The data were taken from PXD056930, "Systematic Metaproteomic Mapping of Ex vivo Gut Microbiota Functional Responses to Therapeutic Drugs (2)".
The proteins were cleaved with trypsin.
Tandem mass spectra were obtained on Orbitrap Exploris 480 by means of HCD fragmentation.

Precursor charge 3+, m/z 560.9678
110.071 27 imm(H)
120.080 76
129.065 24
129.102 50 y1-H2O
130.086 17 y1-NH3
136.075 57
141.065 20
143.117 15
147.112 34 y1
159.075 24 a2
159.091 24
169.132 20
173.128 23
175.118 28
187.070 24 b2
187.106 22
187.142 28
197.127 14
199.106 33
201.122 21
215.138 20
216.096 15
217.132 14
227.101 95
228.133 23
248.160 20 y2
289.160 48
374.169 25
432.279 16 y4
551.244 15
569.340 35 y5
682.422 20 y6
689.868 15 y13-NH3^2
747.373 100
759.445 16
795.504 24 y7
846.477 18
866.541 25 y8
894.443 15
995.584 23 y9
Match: ADVQGSQEALIHALTK
Confidence in the match: near certain
Monoisotopic mass: 1679.8842 Da; Matched intensity: 30%; Bond coverage: 9 of 15; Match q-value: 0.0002